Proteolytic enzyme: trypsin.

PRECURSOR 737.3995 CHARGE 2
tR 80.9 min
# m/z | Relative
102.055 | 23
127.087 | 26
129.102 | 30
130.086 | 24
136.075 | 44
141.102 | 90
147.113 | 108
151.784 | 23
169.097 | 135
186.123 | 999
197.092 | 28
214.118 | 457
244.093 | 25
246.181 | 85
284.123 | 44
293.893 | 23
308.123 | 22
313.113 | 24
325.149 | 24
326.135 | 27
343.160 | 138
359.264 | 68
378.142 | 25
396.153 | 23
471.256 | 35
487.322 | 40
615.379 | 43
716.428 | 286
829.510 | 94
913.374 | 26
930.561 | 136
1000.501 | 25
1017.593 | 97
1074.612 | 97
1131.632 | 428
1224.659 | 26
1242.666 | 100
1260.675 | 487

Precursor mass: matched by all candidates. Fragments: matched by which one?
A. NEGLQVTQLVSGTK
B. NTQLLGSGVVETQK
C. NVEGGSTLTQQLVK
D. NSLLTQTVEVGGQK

Candidate C. The b and y ions that match come to 2 for A, 1 for B, 14 for C and 1 for D.

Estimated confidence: confident
Fragment annotation:
102.06 imm E
129.10 y1-18
130.09 y1-17
147.11 y1
186.12 a2
197.09 b2-17
214.12 b2
244.09 EGG internal
246.18 y2
325.15 b3-18
326.14 b3-17
343.16 b3
359.26 y3
471.26 LTQQ internal
487.32 y4
615.38 y5
716.43 y6
829.51 y7
930.56 y8
1017.59 y9
1074.61 y10
1131.63 y11
1242.67 y12-18
1260.68 y12